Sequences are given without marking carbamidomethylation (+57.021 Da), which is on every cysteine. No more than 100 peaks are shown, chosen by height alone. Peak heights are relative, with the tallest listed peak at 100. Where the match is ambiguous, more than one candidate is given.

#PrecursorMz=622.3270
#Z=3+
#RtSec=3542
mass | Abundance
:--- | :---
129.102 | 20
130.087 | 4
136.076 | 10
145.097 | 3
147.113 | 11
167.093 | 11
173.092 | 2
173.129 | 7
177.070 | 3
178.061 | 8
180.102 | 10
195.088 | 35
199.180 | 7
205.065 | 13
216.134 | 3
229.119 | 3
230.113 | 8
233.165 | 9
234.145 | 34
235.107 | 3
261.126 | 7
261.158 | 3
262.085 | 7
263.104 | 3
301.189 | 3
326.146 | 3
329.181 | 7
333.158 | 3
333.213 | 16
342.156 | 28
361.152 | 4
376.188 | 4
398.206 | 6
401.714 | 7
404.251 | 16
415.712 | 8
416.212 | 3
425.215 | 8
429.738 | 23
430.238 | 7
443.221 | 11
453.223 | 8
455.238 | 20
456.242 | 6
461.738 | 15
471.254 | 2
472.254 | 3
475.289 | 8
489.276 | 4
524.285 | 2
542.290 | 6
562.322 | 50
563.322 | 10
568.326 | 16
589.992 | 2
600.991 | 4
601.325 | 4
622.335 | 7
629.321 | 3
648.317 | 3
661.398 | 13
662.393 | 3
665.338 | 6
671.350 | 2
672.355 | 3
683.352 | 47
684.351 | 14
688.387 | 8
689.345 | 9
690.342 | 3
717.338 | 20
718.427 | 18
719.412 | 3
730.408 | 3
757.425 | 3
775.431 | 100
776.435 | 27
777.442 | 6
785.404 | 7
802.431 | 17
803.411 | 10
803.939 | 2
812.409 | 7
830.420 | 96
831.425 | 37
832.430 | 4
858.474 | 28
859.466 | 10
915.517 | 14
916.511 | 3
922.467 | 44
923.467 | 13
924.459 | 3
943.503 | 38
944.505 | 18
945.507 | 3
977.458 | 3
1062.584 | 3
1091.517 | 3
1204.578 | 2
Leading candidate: GHFLLDFLM[Oxidation]GGVSAAVSK - 50% or GHFLIDFLM[Oxidation]GGVSAAVSK - 50%
Leucine and isoleucine cannot be told apart here.
Neutral mass: 1863.959 Da
Explained peaks (top candidate):
  147.113 y1
  234.145 y2
  333.213 y3
  404.251 y4
  475.289 y5
  562.322 y6
  661.398 y7
  775.431 y9
  922.467 y10
  461.738 y10^2+
  195.088 b2
  342.156 b3
  455.238 b4
  568.326 b5
  683.352 b6
  830.420 b7
  415.712 b7^2+
  943.503 b8
  472.254 b8^2+
  1204.578 b11
  129.102 y1-H2O
  130.087 y1-NH3
  216.134 y2-H2O
  757.425 y9-H2O
  858.474 y10-CH4SO
  429.738 y10-CH4SO^2+
  453.223 y10-NH3^2+
  665.338 b6-H2O
  812.409 b7-H2O
  167.093 a2
  802.431 a7
  600.991 precursor-CH4SO^3+
  177.070 internal-M[Oxidation]G-CO
  205.065 internal-M[Oxidation]G
  229.119 internal-LD
  230.113 internal-SAA
  233.165 internal-FL-CO
  235.107 internal-DF-CO
  261.126 internal-LM[Oxidation]
  261.158 internal-FL
  262.085 internal-M[Oxidation]GG
  263.104 internal-DF
  329.181 internal-VSAA
  361.152 internal-M[Oxidation]GGV
  376.188 internal-LDF
  416.212 b7^2+ M+1
  430.238 y10-CH4SO^2+ M+1
  456.242 b4 M+1
  563.322 y6 M+1
  601.325 precursor-CH4SO^3+ M+1
  684.351 b6 M+1
  776.435 y9 M+1
  777.442 y9 M+2
  831.425 b7 M+1
  832.430 b7 M+2
  923.467 y10 M+1
  944.505 b8 M+1
  945.507 b8 M+2

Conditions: The proteins were cleaved with trypsin. Run on Q Exactive HF.